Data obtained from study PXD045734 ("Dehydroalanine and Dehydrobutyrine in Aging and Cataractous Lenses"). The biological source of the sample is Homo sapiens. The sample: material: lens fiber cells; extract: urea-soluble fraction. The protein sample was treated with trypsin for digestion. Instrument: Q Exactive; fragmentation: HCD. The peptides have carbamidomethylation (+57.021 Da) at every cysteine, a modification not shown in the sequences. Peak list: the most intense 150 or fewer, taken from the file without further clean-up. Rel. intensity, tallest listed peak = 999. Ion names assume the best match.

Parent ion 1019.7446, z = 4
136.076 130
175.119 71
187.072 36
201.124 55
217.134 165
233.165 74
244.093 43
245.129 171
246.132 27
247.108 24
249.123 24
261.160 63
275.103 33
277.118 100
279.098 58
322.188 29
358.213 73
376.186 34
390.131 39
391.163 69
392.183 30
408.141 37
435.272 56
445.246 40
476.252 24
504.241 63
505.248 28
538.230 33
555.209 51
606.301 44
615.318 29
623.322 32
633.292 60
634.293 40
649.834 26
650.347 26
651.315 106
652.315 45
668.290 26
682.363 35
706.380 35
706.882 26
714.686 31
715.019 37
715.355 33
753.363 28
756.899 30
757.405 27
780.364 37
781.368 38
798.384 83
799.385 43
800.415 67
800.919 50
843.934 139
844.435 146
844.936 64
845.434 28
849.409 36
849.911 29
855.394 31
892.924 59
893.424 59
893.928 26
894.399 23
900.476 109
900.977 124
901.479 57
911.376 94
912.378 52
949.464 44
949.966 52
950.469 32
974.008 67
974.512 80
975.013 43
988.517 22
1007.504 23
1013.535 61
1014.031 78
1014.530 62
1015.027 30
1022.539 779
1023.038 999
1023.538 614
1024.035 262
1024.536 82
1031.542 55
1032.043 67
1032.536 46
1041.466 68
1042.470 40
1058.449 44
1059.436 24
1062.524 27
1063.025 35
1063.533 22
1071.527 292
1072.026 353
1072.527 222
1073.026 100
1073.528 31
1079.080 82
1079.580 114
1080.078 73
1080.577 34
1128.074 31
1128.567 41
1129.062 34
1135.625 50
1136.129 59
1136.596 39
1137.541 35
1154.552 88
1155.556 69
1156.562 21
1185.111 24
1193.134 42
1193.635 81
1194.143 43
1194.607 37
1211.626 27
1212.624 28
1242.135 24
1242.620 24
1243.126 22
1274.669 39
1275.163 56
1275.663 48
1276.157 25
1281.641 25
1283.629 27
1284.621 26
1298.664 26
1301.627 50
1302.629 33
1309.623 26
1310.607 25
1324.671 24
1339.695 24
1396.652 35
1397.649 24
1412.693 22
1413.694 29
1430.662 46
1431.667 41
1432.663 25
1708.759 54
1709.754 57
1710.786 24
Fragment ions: 175.119 y1, 322.188 y2, 435.272 y3, 615.318 y9^2, 1396.652 y10, 849.409 y13^2, 892.924 y14^2, 949.464 y15^2, 1071.527 y17^2, 714.686 y17^3, 1128.074 y18^2, 1242.135 y20^2, 261.160 b2, 376.186 b3, 504.241 b4, 651.315 b5, 798.384 b6, 855.394 b7, 1041.466 b9, 1154.552 b10, 1301.627 b11, 1430.662 b12, 1708.759 b14, 1211.626 y9-18, 1212.624 y9-17, 1298.664 y10-98, 649.834 y10-98^2, 706.380 y11-98^2, 756.899 y12-98^2, 800.415 y13-98^2, 843.934 y14-98^2, 900.476 y15-98^2, 974.008 y16-98^2, 1022.539 y17-98^2, 1062.524 y17-18^2, 1079.080 y18-98^2, 1135.625 y19-98^2, 1193.134 y20-98^2, 1274.669 y21-98^2, 780.364 b6-18, 781.368 b6-17, 1137.541 b10-17, 233.165 a2, 476.252 a4, 623.322 a5, 187.072 internal-GE, 201.124 internal-LS, 217.134 internal-PF-28, 244.093 internal-DQ, 245.129 internal-PF, 249.123 internal-FE-28, 277.118 internal-FE, 279.098 internal-YD, 358.213 internal-LPF, 390.131 internal-EYD-18, 391.163 internal-FDQ, 392.183 internal-YDL, 408.141 internal-EYD, 445.246 internal-PFLS, 538.230 internal-FDQF, 555.209 internal-FEYD, 136.076 Imm-Y, 246.132 internal-PF+i, 505.248 b4+i, 652.315 b5+i, 706.882 y11-98^2+i, 715.019 y17^3+i, 715.355 y17^3+2i, 757.405 y12-98^2+i, 799.385 b6+i, 800.919 y13-98^2+i, 844.435 y14-98^2+i, 844.936 y14-98^2+2i, 845.434 y14-98^2+3i, 849.911 y13^2+i, 893.424 y14^2+i, 893.928 y14^2+2i, 900.977 y15-98^2+i, 901.479 y15-98^2+2i, 949.966 y15^2+i, 950.469 y15^2+2i, 974.512 y16-98^2+i, 975.013 y16-98^2+2i, 1023.038 y17-98^2+i, 1023.538 y17-98^2+2i, 1024.035 y17-98^2+3i, 1042.470 b9+i, 1063.025 y17-18^2+i, 1063.533 y17-18^2+2i, 1072.026 y17^2+i, 1072.527 y17^2+2i, 1073.026 y17^2+3i, 1079.580 y18-98^2+i, 1080.078 y18-98^2+2i, 1080.577 y18-98^2+3i, 1128.567 y18^2+i, 1129.062 y18^2+2i, 1136.129 y19-98^2+i, 1155.556 b10+i, 1156.562 b10+2i, 1193.635 y20-98^2+i, 1194.143 y20-98^2+2i, 1275.163 y21-98^2+i, 1275.663 y21-98^2+2i, 1276.157 y21-98^2+3i, 1302.629 b11+i, 1397.649 y10+i, 1431.667 b12+i, 1432.663 b12+2i, 1709.754 b14+i
Top candidate: LFDQFFGEGLFEYDLLPFLSSTIS[+79.9663]PYYRQSLFR (95%)
Modified residues: phosphorylation on S24; Error: +0.2 ppm; From protein: Alpha-crystallin A chain (CRYAA, P02489); Observed mass: 4074.949 Da; Order not shown by the fragments: L1-F2, E8-G9, P17-F18, S21-I23, P25-S30